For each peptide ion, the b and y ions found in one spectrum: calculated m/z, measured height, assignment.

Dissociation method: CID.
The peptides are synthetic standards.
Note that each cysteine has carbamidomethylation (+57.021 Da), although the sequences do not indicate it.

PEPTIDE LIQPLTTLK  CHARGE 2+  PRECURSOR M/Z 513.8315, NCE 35
227.175 26 b2
260.197 1 y2
355.234 36 b3
361.245 6 y3
400.747 35 y7^2+
457.289 5 y8^2+
462.292 8 y4
565.371 1 b5
575.376 2 y5
666.419 1 b6
672.429 100 y6
800.488 81 y7
880.550 1 b8

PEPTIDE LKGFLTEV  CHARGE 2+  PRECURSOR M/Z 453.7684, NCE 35
242.186 31 b2
247.129 14 y2
299.208 4 b3
330.708 2 b6^2+
348.177 43 y3
395.229 48 b7^2+
397.226 2 y7^2+
446.276 20 b4
461.261 9 y4
559.360 58 b5
608.329 3 y5
660.408 46 b6
665.350 38 y6
789.451 100 b7
793.445 10 y7

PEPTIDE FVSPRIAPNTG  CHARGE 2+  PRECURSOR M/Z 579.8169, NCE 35
177.087 2 y2
247.144 23 b2
334.176 21 b3
350.711 2 b6^2+
386.229 1 b7^2+
388.183 58 y4
413.233 2 y8^2+
434.756 1 b8^2+
456.749 28 y9^2+
459.220 17 y5
491.777 8 b9^2+
506.283 4 y10^2+
542.301 45 b10^2+
587.330 2 b5
700.414 18 b6
728.405 2 y7
771.451 100 b7
825.458 27 y8
868.504 2 b8
912.490 75 y9
982.547 10 b9
1011.558 1 y10

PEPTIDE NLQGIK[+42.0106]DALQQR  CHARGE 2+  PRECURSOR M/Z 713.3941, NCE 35
228.134 5 b2
303.178 26 y2
348.706 1 b6^2+
356.193 15 b3
365.696 1 y6^2+
413.214 16 b4
431.236 73 y3
441.738 1 b8^2+
450.749 2 y7^2+
498.280 6 b9^2+
507.291 3 y8^2+
526.298 22 b5
535.801 12 y9^2+
544.320 34 y4
599.831 100 y10^2+
615.357 28 y5
656.373 13 y11^2+
696.404 43 b6
730.384 72 y6
811.431 17 b7
882.468 16 b8
900.490 94 y7
995.552 47 b9
1013.574 14 y8
1070.595 91 y9
1123.611 38 b10
1198.654 10 y10
1251.669 26 b11

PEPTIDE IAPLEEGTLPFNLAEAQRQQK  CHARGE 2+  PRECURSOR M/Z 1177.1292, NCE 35
524.308 1 b5
559.331 5 y4
653.350 2 b6
687.390 3 y5
715.381 3 y12^2+
758.427 12 y6
811.420 4 b8
850.958 12 y15^2+
887.469 8 y7
915.479 9 y16^2+
924.504 7 b9
958.506 9 y8
980.000 5 y17^2+
1021.556 3 b10
1071.591 6 y9
1085.069 100 y19^2+
1104.076 1 b20^2+
1120.587 7 y20^2+
1168.625 9 b11
1185.633 4 y10
1282.668 1 b12
1332.702 2 y11
1395.752 3 b13
1429.755 79 y12
1542.839 9 y13
1595.832 1 b15
1643.886 3 y14
1700.908 8 y15
1829.950 3 y16
1951.028 2 b18
1958.993 1 y17